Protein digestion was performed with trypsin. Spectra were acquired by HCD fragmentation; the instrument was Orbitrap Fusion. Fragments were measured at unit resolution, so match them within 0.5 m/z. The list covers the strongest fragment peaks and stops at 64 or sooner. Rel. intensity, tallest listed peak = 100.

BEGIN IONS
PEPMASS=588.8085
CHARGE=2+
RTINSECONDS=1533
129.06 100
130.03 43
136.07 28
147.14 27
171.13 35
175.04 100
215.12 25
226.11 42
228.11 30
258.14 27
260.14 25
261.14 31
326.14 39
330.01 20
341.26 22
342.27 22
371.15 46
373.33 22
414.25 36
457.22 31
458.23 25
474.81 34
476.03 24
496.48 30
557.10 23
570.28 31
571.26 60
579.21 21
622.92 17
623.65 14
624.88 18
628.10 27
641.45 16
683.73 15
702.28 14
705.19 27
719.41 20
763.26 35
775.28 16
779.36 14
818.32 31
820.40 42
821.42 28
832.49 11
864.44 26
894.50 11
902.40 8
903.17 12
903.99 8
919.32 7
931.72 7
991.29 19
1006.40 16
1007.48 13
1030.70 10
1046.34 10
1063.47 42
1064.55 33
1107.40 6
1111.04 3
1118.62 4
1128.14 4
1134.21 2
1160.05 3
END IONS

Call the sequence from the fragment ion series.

The precursor, m/z 588.8085 with charge state 2+, has neutral mass 1175.602 Da.

Starting from water plus a proton (19.018), the y series reads from the C-terminus:
y1 147.14: +128.12 = K/Q
y2 261.14: +114.00 = N
y 705.19: +444.05 = residues left unassigned
y 818.32: +113.13 = L/I
y 919.32: +101.00 = T
y 1006.40: +87.08 = S
y 1063.47: +57.07 = G
Mass difference, last y ion to MH+: 113.14 = L/I

From a start of one proton (1.007), the b ions read from the N-terminal end:
b2 171.13: +170.12 = maybe A + V, or G + L/I; order not shown
b3 258.14: +87.01 = S
b 702.28: +444.14 = residues left unassigned
b 1030.70: +328.42 = residues left unassigned
End of the b ladder to MH+ - H2O: 127.90 = K/Q

Between the cleavages of b 702.28 and y 705.19, by the precursor mass: 229.85 = maybe D + D, or E + T, or M + V; order not shown
Between the cleavages of b 702.28 and y 261.14, by the precursor mass: 214.20 = maybe D + V, or L/I + T; order not shown

That gives LGSTL<gap 229.85><gap 214.20>N(K/Q); these steps do not settle the rest. Mass does not tell L from I, so L stands for either.

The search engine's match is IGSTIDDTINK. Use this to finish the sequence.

229.85 Da is DD, whose residues add up to 230.054.
214.20 Da is TI, whose residues add up to 214.132.
Peptide mass: 1175.603 Da (calculated).

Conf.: 0.99
Ions assigned: 147.14 (y1) | 261.14 (y2) | 705.19 (y6) | 818.32 (y7) | 919.32 (y8) | 1006.40 (y9) | 1063.47 (y10) | 171.13 (b2) | 258.14 (b3) | 702.28 (b7) | 1030.70 (b10) | 129.06 (y1-H2O) | 902.40 (y8-NH3) | 341.26 (b4-H2O) | 1064.55 (y10+i)